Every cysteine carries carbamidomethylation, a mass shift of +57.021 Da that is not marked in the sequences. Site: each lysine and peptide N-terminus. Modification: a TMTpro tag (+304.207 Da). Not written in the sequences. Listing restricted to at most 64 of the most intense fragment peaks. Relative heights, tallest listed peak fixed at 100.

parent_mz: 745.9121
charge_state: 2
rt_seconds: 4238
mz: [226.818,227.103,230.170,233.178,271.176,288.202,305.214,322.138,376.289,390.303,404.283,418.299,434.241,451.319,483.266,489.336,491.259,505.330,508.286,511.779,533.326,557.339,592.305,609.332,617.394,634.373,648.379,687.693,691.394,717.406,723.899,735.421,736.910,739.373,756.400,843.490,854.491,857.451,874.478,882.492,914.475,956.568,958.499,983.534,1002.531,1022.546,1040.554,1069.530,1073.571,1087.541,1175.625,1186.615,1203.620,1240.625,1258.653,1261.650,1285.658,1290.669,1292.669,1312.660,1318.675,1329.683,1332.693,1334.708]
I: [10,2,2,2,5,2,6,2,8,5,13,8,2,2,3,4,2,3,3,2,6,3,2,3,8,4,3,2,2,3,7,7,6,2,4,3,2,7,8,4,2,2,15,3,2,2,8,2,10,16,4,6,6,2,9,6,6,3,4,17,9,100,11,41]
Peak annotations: 288.202 is y2 | 508.286 is y4 | 609.332 is y5 | 756.400 is y6 | 857.451 is y7 | 958.499 is y8 | 1087.541 is y9 | 404.283 is b1 | 533.326 is b2 | 634.373 is b3 | 735.421 is b4 | 882.492 is b5 | 983.534 is b6 | 1040.554 is b7 | 1203.620 is b8 | 271.176 is y2-NH3 | 434.241 is y3-NH3 | 491.259 is y4-NH3 | 592.305 is y5-NH3 | 739.373 is y6-NH3 | 1069.530 is y9-H2O | 717.406 is b4-H2O | 1022.546 is b7-H2O | 376.289 is a1 | 505.330 is a2 | 854.491 is a5 | 1175.625 is a8 | 736.910 is p-H2O²⁺ | 322.138 is internal-TGY | 305.214 is tag ion
Top candidate: VETTFTGYLR, secure, 99%
Elemental formula: C62[13C]7H108N14[15N]2O20; Error: -0.3 ppm; Bond coverage: 8 of 9; From protein: Maltoporin (lamB, Q6MNL8); Species: Bdellovibrio bacteriovorus; Measured neutral mass: 1489.810 Da; Stretches of unproven order: L9-R10

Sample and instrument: Enzyme used for proteolysis: trypsin. Which instrument? Orbitrap Fusion Lumos.